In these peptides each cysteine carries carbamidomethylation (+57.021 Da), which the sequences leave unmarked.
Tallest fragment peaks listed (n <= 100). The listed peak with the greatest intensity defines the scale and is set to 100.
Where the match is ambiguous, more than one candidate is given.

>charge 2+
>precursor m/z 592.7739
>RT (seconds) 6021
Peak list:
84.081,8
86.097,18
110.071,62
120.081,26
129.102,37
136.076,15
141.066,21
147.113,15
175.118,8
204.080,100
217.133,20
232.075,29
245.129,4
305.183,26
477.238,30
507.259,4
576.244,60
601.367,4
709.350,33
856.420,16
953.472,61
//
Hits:
#1 CAPFAAYAGEK (prob. 0.90)
Molecular formula: C53H77N13O16S; Theoretical neutral mass: 1183.5332 Da; Error: +0.0 ppm; Explained intensity: 66%; From protein: Glycosyltransferase family 2 protein (PP_4939, Q88D88); Protein positions: 178-188; Neutral mass: 1183.533 Da; Order taken from the database: C1-A2, A5-E10
Annotation: 84.081 imm. K-NH3; 120.081 imm. F; 129.102 y1-H2O; 136.076 imm. Y; 147.113 y1; 204.080 a2; 217.133 int. PF-CO; 232.075 b2; 245.129 int. PF; 477.238 y9²⁺; 709.350 y7; 856.420 y8; 953.472 y9

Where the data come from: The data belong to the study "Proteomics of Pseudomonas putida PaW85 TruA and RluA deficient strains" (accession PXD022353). The biological material was derived from Pseudomonas putida KT2440. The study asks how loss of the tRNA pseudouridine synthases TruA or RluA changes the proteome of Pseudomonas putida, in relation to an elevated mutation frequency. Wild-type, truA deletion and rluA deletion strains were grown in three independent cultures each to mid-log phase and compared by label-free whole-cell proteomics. The digest was prepared with trypsin. The spectra were recorded on LTQ Orbitrap XL.